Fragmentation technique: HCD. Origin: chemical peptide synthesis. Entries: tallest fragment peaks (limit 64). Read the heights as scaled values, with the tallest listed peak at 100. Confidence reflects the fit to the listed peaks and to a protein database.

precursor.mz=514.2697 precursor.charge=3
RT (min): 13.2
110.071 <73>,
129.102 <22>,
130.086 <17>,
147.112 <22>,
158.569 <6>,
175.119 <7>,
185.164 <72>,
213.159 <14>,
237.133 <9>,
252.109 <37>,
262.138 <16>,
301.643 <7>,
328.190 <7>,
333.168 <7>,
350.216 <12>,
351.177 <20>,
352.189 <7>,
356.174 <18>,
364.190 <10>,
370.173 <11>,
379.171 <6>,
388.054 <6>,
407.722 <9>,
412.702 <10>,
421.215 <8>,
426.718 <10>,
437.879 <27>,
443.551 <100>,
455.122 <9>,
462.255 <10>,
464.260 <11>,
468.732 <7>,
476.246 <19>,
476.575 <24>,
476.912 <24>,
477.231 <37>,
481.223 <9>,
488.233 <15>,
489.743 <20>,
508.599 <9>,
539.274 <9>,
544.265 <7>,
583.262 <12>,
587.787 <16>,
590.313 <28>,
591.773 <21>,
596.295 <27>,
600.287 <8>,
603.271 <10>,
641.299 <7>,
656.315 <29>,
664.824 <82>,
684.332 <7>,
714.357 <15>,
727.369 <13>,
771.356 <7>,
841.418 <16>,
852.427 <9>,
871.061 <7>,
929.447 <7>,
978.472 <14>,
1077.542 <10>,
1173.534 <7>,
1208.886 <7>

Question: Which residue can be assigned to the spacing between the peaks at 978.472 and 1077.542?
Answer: The spacing comes out at 99.070. That corresponds to valine (V), residue mass 99.068.

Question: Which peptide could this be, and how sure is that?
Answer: LVHNVHNHITNDK (prob. 99%)

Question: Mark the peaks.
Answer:
imm H	110.071
y1-H2O	129.102
y1-NH3	130.086
y1	147.112
a2	185.164
b2	213.159
internal VH	237.133
internal HN	252.109
y2	262.138
b3	350.216
internal VHN	351.177
y6^2+	364.190
b7^2+	407.722
y7-NH3^2+	412.702
y7^2+	421.215
y11^3+	443.551
b4	464.260
b8^2+	476.246
y12^3+	476.575
y12^3+ iso1	476.912
y4	477.231
y8-NH3^2+	481.223
internal HNVH	488.233
y8^2+	489.743
p-NH3^3+	508.599
y9^2+	539.274
y10-NH3^2+	587.787
y5	590.313
y10^2+	596.295
y11-NH3^2+	656.315
y11^2+	664.824
y12^2+	714.357
y6	727.369
y7	841.418
y8	978.472
y9	1077.542